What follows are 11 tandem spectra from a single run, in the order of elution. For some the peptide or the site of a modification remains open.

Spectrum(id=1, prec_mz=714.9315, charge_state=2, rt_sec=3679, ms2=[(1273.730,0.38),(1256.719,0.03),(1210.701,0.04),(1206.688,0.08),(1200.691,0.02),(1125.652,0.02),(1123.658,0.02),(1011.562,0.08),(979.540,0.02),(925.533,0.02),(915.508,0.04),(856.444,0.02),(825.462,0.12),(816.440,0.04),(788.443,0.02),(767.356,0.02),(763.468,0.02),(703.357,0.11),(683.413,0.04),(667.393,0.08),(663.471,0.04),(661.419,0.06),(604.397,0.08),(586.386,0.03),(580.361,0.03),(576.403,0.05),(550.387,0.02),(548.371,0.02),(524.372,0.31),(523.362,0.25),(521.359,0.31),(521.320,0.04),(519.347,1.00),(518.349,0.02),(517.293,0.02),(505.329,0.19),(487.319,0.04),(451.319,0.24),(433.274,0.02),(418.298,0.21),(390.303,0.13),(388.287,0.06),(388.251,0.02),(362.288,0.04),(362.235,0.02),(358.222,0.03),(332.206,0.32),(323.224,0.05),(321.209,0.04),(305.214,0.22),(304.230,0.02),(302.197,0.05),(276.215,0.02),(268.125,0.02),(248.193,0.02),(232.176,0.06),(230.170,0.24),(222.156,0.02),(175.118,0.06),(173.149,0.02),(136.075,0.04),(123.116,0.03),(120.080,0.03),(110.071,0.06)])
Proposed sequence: (+304.21)-LSVGTSEK(+304.21) (99%)
Fragment annotation: 451.319 -> y1; 580.361 -> y2; 667.393 -> y3; 825.462 -> y5; 1011.562 -> y7; 418.298 -> b1; 505.329 -> b2; 604.397 -> b3; 661.419 -> b4; 487.319 -> b2-H2O; 586.386 -> b3-H2O; 390.303 -> a1; 576.403 -> a3; 305.214 -> cleaved tag

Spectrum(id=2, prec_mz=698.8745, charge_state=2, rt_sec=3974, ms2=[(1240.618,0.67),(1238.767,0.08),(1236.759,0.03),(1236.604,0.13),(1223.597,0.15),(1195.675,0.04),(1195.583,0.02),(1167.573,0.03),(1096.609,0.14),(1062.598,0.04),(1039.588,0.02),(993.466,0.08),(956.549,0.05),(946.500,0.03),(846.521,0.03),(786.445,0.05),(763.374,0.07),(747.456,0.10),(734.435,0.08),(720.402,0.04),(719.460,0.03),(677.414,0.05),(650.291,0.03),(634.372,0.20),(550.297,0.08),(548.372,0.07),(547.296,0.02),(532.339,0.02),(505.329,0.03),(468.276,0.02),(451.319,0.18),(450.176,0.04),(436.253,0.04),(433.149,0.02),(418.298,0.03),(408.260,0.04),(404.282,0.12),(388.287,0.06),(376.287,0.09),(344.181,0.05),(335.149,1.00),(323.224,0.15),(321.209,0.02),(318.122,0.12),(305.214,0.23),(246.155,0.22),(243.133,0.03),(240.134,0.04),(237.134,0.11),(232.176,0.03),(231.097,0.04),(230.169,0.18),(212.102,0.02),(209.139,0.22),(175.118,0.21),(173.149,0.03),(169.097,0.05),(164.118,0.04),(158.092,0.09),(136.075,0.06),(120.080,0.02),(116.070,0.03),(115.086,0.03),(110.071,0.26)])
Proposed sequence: (+304.21)-VTEIVTDC(+57.02)R (99%)
Fragment annotation: 175.118 -> y1; 335.149 -> y2; 450.176 -> y3; 650.291 -> y5; 763.374 -> y6; 993.466 -> y8; 404.282 -> b1; 505.329 -> b2; 634.372 -> b3; 747.456 -> b4; 846.521 -> b5; 1062.598 -> b7; 158.092 -> y1-NH3; 318.122 -> y2-NH3; 433.149 -> y3-NH3; 376.287 -> a1; 719.460 -> a4; 344.181 -> TEI internal; 305.214 -> cleaved tag

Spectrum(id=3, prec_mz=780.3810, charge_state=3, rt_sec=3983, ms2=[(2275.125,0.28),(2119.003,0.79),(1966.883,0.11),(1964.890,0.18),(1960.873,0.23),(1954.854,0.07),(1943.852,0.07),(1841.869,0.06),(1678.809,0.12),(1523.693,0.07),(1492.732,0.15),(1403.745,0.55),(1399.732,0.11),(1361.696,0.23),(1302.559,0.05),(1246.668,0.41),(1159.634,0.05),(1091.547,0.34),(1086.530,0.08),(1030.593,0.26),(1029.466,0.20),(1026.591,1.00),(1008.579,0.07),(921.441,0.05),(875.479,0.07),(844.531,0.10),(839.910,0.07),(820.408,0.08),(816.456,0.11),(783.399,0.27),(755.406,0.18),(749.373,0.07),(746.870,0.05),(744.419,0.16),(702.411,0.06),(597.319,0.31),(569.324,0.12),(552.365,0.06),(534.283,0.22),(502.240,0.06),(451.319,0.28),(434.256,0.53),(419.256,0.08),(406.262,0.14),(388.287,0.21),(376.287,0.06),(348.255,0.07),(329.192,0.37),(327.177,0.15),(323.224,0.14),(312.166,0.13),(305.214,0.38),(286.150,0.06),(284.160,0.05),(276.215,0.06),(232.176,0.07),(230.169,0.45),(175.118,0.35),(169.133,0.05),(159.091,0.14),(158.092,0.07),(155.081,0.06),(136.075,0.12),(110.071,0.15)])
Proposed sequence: (+304.21)-EYWMDSEGEM(+15.99)K(+304.21)PGR (98%)
Fragment annotation: 175.118 -> y1; 329.192 -> y3; 434.256 -> b1; 597.319 -> b2; 783.399 -> b3; 1029.466 -> b5; 1302.559 -> b8; 158.092 -> y1-NH3; 312.166 -> y3-NH3; 844.531 -> y5-CH4SO; 1030.593 -> y7-CH4SO; 1159.634 -> y8-CH4SO; 1246.668 -> y9-CH4SO; 1361.696 -> y10-CH4SO; 1492.732 -> y11-CH4SO; 1678.809 -> y12-CH4SO; 1841.869 -> y13-CH4SO; 406.262 -> a1; 569.324 -> a2; 755.406 -> a3; 136.075 -> imm Y; 159.091 -> imm W; 305.214 -> cleaved tag

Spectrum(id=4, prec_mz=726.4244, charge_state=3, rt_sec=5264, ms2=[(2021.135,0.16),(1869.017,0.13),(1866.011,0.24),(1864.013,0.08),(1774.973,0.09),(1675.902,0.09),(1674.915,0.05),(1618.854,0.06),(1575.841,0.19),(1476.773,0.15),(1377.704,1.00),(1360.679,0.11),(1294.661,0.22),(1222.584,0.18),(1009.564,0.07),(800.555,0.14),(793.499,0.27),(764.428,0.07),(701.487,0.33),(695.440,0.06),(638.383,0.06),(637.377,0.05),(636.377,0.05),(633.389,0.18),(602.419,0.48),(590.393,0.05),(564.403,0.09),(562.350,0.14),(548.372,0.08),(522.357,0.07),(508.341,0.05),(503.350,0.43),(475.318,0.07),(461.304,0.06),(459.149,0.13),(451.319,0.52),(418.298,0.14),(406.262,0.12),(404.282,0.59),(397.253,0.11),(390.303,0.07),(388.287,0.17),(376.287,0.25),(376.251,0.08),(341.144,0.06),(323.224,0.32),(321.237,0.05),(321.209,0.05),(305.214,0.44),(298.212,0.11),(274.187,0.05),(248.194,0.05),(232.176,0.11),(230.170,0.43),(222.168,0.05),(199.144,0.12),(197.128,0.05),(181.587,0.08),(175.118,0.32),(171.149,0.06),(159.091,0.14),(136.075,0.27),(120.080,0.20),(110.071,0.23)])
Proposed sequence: (+304.21)-VVVVVPNEEDWK(+304.21)R (99%)
Fragment annotation: 175.118 -> y1; 793.499 -> y3; 397.253 -> y3++; 1377.704 -> y8; 1476.773 -> y9; 1575.841 -> y10; 1674.915 -> y11; 404.282 -> b1; 503.350 -> b2; 602.419 -> b3; 701.487 -> b4; 800.555 -> b5; 590.393 -> y2-NH3; 1360.679 -> y8-NH3; 376.287 -> a1; 171.149 -> VV-CO internal; 197.128 -> VP internal; 199.144 -> VV internal; 298.212 -> VVV internal; 341.144 -> PNE internal; 159.091 -> imm W; 305.214 -> cleaved tag

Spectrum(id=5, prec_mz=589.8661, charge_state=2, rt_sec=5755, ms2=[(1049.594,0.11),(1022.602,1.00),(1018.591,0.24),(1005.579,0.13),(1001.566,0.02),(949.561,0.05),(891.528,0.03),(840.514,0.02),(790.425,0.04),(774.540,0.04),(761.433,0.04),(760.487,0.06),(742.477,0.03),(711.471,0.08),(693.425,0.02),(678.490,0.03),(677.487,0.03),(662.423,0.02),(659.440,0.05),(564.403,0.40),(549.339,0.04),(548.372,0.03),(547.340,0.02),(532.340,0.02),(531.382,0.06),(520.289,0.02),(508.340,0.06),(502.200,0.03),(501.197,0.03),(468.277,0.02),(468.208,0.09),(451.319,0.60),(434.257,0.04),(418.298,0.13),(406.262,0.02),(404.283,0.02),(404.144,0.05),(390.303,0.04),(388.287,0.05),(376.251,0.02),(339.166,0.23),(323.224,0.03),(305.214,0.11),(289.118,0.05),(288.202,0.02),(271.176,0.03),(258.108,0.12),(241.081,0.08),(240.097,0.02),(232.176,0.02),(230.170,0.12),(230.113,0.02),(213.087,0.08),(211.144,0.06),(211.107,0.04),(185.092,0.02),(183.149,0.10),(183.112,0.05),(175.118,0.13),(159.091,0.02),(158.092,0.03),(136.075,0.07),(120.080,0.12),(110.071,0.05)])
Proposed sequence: (+304.21)-ILQTMLR (90%)
Fragment annotation: 175.118 -> y1; 288.202 -> y2; 520.289 -> y4; 761.433 -> y6; 418.298 -> b1; 531.382 -> b2; 659.440 -> b3; 760.487 -> b4; 891.528 -> b5; 158.092 -> y1-NH3; 271.176 -> y2-NH3; 742.477 -> b4-H2O; 390.303 -> a1; 305.214 -> cleaved tag

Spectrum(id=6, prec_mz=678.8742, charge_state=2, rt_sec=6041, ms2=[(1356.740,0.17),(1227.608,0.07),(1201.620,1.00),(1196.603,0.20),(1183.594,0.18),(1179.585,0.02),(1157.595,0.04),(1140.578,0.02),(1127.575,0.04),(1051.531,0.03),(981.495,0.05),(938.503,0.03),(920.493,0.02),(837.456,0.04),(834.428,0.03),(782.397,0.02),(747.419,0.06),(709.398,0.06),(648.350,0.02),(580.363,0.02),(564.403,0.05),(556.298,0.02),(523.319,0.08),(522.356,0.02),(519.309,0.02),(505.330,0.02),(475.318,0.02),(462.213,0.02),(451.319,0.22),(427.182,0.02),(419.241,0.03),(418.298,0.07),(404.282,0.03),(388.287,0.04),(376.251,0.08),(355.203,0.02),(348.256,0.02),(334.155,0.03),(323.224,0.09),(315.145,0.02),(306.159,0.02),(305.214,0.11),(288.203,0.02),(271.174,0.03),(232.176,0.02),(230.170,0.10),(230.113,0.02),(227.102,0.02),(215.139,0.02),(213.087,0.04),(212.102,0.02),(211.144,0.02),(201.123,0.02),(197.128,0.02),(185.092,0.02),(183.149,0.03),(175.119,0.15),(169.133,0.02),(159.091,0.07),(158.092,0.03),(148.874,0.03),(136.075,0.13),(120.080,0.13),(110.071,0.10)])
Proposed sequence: (+304.21)-AFWQTMIR (99%)
Fragment annotation: 175.119 -> y1; 288.203 -> y2; 419.241 -> y3; 648.350 -> y5; 834.428 -> y6; 981.495 -> y7; 376.251 -> b1; 523.319 -> b2; 709.398 -> b3; 837.456 -> b4; 938.503 -> b5; 158.092 -> y1-NH3; 271.174 -> y2-NH3; 920.493 -> b5-H2O; 1051.531 -> b6-H2O; 348.256 -> a1; 1356.740 -> parent; 462.213 -> FWQ internal; 120.080 -> imm F; 159.091 -> imm W; 305.214 -> cleaved tag

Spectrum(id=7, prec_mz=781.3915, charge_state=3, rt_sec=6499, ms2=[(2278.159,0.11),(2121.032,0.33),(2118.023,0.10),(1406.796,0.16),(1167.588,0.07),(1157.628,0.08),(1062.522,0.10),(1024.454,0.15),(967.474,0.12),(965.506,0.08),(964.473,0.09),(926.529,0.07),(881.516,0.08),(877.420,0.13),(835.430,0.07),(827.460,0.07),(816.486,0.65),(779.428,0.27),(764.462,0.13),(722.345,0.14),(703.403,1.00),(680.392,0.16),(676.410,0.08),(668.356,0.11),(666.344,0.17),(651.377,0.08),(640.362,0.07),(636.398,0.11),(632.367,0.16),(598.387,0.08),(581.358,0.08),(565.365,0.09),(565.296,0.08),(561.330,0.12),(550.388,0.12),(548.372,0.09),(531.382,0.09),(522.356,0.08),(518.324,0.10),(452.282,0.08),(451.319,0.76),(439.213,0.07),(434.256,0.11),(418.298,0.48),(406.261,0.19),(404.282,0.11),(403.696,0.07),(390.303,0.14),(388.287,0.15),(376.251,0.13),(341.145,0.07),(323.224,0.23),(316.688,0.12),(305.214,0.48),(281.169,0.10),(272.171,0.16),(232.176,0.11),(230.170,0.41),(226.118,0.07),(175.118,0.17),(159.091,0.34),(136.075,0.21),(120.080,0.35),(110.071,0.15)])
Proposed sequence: (+304.21)-EMTLWESLGETWM(+15.99)RPR (90%)
Fragment annotation: 175.118 -> y1; 272.171 -> y2; 434.256 -> b1; 565.296 -> b2; 666.344 -> b3; 779.428 -> b4; 965.506 -> b5; 406.261 -> a1; 159.091 -> imm W; 305.214 -> cleaved tag
Looks chimeric with: (+304.21)-LFDFVNAK(+304.21)/2 at m/z 781.47, with 451.319 -> y1; 522.356 -> y2; 565.365 -> b2; 636.398 -> y3; 680.392 -> b3; 827.460 -> b4; 926.529 -> b5

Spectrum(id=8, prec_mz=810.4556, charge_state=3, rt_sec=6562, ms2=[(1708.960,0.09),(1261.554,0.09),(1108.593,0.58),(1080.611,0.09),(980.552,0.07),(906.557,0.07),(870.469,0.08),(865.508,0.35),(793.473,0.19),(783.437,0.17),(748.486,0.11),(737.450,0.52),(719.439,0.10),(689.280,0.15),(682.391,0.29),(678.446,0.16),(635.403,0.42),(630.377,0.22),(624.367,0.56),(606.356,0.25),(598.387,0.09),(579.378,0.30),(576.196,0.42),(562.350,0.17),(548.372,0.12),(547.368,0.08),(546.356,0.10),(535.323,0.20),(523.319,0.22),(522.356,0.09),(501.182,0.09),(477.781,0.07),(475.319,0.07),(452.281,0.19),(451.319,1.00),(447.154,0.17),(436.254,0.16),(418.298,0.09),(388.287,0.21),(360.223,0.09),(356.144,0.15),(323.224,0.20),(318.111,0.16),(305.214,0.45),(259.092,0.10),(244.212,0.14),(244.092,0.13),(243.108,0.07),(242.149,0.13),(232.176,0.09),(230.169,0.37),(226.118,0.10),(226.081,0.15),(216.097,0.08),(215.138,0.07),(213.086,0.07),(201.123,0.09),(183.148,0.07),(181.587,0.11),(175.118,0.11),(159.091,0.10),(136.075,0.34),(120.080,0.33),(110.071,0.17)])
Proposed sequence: (+304.21)-FATLQNELQSSLDVQK(+304.21) (99%)
Fragment annotation: 451.319 -> y1; 579.378 -> y2; 678.446 -> y3; 793.473 -> y4; 906.557 -> y5; 1080.611 -> y7; 452.281 -> b1; 523.319 -> b2; 624.367 -> b3; 737.450 -> b4; 865.508 -> b5; 1108.593 -> b7; 562.350 -> y2-NH3; 606.356 -> b3-H2O; 719.439 -> b4-H2O; 201.123 -> SL internal; 215.138 -> TL internal; 216.097 -> QS internal; 226.081 -> NE-H2O internal; 242.149 -> LQ internal; 243.108 -> QN internal; 244.092 -> NE internal; 120.080 -> imm F; 305.214 -> cleaved tag

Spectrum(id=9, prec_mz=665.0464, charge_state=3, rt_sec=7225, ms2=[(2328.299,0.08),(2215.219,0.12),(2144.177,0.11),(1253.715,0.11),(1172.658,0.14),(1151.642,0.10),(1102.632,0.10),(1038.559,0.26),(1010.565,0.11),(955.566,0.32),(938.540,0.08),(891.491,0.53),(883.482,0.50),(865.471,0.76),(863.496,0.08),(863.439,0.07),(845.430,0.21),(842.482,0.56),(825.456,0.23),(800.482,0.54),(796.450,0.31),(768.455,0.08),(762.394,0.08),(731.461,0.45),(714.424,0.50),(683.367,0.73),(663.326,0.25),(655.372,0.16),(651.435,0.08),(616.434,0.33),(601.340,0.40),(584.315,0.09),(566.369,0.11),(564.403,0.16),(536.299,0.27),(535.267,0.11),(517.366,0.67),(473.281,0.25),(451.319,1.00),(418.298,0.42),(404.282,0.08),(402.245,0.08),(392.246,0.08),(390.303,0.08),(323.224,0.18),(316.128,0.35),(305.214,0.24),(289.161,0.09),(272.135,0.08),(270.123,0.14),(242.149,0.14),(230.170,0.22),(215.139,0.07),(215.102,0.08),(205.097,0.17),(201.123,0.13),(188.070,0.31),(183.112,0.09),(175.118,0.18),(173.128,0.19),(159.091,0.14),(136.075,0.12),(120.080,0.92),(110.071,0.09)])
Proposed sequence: (+304.21)-LVVDC(+57.02)FLQLQALNR (99%)
Fragment annotation: 175.118 -> y1; 289.161 -> y2; 402.245 -> y3; 473.281 -> y4; 601.340 -> y5; 714.424 -> y6; 842.482 -> y7; 955.566 -> y8; 1102.632 -> y9; 418.298 -> b1; 517.366 -> b2; 616.434 -> b3; 731.461 -> b4; 891.491 -> b5; 1038.559 -> b6; 1151.642 -> b7; 272.135 -> y2-NH3; 584.315 -> y5-NH3; 825.456 -> y7-NH3; 938.540 -> y8-NH3; 390.303 -> a1; 863.496 -> a5; 1010.565 -> a6; 215.102 -> VD internal; 242.149 -> LQ internal; 120.080 -> imm F; 305.214 -> cleaved tag

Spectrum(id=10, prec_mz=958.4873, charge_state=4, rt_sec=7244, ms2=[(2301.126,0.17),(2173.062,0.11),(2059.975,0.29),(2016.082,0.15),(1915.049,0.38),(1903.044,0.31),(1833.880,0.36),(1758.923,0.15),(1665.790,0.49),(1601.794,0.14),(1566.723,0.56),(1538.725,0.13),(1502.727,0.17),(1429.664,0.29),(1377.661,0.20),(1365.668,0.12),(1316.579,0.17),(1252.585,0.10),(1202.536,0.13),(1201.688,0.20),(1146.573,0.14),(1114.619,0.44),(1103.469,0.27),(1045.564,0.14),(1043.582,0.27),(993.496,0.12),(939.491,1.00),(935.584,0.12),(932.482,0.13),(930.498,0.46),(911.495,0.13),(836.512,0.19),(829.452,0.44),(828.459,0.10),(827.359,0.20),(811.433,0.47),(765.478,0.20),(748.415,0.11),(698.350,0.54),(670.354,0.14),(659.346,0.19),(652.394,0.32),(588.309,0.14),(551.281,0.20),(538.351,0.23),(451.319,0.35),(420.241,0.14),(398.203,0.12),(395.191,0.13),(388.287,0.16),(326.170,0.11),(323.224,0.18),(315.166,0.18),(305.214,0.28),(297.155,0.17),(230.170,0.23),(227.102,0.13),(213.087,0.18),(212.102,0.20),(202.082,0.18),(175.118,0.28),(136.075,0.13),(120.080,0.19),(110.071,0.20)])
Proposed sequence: (+304.21)-MM(+15.99)DEFEVNIHVPAPELQSDTIAITGLAANLDR (65%) / (+304.21)-M(+15.99)MDEFEVNIHVPAPELQSDTIAITGLAANLDR (35%)
Fragment annotation (top candidate): 175.118 -> y1; 588.309 -> y5; 659.346 -> y6; 829.452 -> y8; 930.498 -> y9; 1043.582 -> y10; 1114.619 -> y11; 827.359 -> b4; 1103.469 -> b6; 1202.536 -> b7; 1316.579 -> b8; 1429.664 -> b9; 1566.723 -> b10; 1665.790 -> b11; 1833.880 -> b13; 2059.975 -> b15; 2173.062 -> b16; 2301.126 -> b17; 811.433 -> y8-H2O; 1252.585 -> b8-CH4SO; 1365.668 -> b9-CH4SO; 1502.727 -> b10-CH4SO; 1601.794 -> b11-CH4SO; 1538.725 -> a10; 227.102 -> PE internal; 395.191 -> PAPE internal; 110.071 -> imm H; 120.080 -> imm F; 305.214 -> cleaved tag

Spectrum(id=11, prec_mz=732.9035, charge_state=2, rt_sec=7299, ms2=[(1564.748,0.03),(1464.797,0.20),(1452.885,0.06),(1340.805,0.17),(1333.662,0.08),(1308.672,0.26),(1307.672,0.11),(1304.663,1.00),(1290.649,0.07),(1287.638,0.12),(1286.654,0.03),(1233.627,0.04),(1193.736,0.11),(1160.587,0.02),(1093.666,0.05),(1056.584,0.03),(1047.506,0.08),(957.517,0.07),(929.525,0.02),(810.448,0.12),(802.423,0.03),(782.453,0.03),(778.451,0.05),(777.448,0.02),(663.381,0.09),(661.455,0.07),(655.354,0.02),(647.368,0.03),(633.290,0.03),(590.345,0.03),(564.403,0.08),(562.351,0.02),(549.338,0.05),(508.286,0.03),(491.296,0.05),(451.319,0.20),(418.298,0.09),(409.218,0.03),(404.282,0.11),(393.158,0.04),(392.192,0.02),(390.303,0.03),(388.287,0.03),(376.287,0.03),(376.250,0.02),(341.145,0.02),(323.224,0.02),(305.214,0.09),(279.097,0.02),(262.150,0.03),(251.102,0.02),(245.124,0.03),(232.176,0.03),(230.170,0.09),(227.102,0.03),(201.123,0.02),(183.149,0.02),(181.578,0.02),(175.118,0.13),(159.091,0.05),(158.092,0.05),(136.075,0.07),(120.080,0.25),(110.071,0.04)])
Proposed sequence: (+304.21)-LMNFFVFSR (99%)
Fragment annotation: 175.118 -> y1; 262.150 -> y2; 409.218 -> y3; 508.286 -> y4; 655.354 -> y5; 802.423 -> y6; 1047.506 -> y8; 418.298 -> b1; 549.338 -> b2; 663.381 -> b3; 810.448 -> b4; 957.517 -> b5; 1056.584 -> b6; 158.092 -> y1-NH3; 245.124 -> y2-NH3; 392.192 -> y3-NH3; 390.303 -> a1; 782.453 -> a4; 929.525 -> a5; 1464.797 -> parent; 393.158 -> MNF internal; 120.080 -> imm F; 305.214 -> cleaved tag

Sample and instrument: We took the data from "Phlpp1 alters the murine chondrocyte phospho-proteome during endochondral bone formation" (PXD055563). Biological source: Mus musculus. The sample: material: chondrocytes; extract: total protein (unenriched); fraction: 10. Peptides were produced with trypsin as the protease. These spectra were measured on Orbitrap Fusion Lumos.